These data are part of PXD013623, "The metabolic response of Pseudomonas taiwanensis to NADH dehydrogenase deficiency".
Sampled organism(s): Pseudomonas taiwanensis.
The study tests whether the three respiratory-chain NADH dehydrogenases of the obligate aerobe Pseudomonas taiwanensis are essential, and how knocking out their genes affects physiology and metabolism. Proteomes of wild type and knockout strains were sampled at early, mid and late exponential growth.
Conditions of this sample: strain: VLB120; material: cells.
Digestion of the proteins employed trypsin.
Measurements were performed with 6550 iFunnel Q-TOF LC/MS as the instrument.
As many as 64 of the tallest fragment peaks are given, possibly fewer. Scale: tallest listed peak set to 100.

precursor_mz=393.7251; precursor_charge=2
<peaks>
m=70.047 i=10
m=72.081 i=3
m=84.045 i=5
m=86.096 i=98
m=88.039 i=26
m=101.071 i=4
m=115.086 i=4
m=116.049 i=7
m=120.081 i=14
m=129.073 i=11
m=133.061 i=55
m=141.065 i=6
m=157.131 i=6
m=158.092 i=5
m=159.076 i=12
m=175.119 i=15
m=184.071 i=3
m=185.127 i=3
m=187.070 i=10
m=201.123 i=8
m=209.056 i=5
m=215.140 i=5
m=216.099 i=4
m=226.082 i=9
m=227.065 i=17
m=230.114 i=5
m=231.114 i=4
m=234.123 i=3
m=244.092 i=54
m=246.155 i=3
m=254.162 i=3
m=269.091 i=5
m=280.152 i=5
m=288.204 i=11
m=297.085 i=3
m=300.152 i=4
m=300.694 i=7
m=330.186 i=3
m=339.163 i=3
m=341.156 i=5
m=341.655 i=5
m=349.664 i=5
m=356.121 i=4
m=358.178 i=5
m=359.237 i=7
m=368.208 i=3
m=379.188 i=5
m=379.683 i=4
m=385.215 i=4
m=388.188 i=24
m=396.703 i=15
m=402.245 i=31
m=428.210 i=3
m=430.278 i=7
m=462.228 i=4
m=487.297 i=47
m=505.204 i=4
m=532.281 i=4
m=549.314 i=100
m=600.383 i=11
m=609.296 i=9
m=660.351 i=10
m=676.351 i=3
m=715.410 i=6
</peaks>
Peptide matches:
1. ADIGALAR (very high, 99%)
Mods: none; Precursor mass error: -5.0 ppm; Protein match: Sodium-extruding oxaloacetate decarboxylase subunit alpha (oadA, A0ABR6V6G1); Species: Pseudomonas taiwanensis; Stretches of unproven order: none
Annotated peaks: y1 (175.12), y2 (246.16), y3 (359.24), y4 (430.28), y5 (487.30), y6 (600.38), y6++ (300.69), y7 (715.41), b2 (187.07), b3 (300.15), b5 (428.21), y1-NH3 (158.09), b4-H2O (339.16), a2 (159.08), precursor-NH3++ (385.22), L/I immonium (86.10), D immonium (88.04)